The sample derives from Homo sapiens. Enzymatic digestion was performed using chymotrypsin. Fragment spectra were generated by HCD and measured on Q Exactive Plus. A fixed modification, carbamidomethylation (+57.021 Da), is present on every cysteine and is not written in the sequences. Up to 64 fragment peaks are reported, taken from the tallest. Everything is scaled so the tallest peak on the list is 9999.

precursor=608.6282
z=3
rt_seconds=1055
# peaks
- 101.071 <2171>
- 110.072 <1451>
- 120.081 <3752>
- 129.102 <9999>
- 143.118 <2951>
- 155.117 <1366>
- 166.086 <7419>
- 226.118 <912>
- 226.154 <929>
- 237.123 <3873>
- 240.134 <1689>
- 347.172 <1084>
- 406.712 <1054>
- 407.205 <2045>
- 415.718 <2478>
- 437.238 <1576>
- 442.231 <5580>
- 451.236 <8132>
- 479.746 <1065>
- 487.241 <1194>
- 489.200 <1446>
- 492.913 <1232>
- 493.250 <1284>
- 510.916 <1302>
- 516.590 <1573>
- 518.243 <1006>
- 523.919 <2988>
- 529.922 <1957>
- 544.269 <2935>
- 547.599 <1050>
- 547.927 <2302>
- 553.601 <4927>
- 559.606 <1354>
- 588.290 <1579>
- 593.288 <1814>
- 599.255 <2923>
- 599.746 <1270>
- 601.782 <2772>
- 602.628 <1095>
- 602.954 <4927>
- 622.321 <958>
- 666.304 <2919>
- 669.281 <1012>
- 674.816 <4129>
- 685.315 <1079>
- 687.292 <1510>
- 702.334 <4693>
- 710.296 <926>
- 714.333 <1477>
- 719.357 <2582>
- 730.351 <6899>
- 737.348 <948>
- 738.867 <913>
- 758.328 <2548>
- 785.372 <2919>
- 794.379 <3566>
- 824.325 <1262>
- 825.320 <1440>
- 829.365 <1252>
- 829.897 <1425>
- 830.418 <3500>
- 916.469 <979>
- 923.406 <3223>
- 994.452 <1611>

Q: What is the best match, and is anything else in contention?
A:
1) VCRATNKAGEDEKQAF [99%]

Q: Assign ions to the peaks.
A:
| m/z | ion |
|---|---|
| 101.071 | Q immonium |
| 120.081 | F immonium |
| 166.086 | y1 |
| 237.123 | y2 |
| 347.172 | y3-18 |
| 406.712 | b7-18^2 |
| 407.205 | b7-17^2 |
| 415.718 | b7^2 |
| 442.231 | b8-18^2 |
| 451.236 | b8^2 |
| 479.746 | b9^2 |
| 487.241 | b4 |
| 544.269 | b10^2 |
| 588.290 | b5 |
| 601.782 | b11^2 |
| 602.628 | prec-18^3 |
| 602.954 | prec-17^3 |
| 622.321 | y5 |
| 666.304 | b12^2 |
| 702.334 | b6 |
| 730.351 | b13^2 |
| 737.348 | y6 |
| 785.372 | b14-18^2 |
| 794.379 | b14^2 |
| 829.897 | b15^2 |
| 923.406 | y8 |
| 994.452 | y9 |

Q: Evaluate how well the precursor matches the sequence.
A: The mass error is -0.2 ppm, as the calculated m/z is 608.6283.